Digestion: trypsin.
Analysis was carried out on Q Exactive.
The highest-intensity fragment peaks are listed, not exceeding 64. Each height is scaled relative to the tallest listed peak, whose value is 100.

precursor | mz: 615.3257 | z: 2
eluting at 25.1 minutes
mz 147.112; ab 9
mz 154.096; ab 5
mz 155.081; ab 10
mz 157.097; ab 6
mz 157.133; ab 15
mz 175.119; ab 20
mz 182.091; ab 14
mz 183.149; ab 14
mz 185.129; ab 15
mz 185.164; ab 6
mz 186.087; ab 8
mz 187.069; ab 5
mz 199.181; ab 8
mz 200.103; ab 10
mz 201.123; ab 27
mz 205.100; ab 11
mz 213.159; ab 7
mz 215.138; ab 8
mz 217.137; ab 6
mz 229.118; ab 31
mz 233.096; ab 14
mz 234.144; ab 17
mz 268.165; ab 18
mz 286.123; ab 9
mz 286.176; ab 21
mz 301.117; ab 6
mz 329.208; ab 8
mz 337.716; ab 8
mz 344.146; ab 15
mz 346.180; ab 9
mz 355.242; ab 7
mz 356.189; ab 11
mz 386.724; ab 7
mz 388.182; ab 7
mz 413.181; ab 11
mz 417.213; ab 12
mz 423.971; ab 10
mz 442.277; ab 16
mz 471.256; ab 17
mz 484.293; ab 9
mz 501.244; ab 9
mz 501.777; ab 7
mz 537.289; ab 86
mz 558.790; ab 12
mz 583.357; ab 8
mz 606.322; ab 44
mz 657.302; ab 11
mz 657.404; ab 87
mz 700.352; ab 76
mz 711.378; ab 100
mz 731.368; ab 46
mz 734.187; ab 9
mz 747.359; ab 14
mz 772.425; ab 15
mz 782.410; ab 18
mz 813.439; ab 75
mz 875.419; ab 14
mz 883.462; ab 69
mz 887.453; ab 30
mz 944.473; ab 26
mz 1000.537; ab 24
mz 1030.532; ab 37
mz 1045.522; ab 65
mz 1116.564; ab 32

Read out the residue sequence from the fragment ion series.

Taking the precursor at m/z 615.3257 with its charge of 2+, we get a neutral mass of 1228.637 Da.

From a start of water plus a proton (19.018), the y ions read from the C-terminal end:
y1 175.119: +156.101 = R
y? 537.289: +362.170 = a gap, left open
y? 700.352: +163.063 = Y
y? 813.439: +113.087 = L/I
y? 944.473: +131.034 = M
y? 1045.522: +101.049 = T
y? 1116.564: +71.042 = A
Remaining mass between the last y ion and MH+: 113.08 = L/I

The b ions, taken from the N-terminus, build up from a proton (1.007):
b2 185.129: +184.122 = a gap that could be A + L/I
b3 286.176: +101.047 = T
b4 417.213: +131.037 = M

The steps fix LATMLY{362.170}R, where a mass stands for residues that they leave open. Any L could be I.

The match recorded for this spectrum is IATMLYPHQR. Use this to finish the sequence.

Gap 362.170 -> PHQ (362.170)
The whole peptide comes to 1228.639 Da, against 1228.637 measured.

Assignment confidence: 0.99
Labelled peaks: 157.133 a2, 175.119 y1, 185.129 b2, 268.165 b3-H2O, 286.176 b3, 346.180 internal TML, 417.213 b4, 537.289 y4, 558.790 y9 2+, 606.322 parent-H2O 2+, 700.352 y5, 813.439 y6, 944.473 y7, 1045.522 y8, 1116.564 y9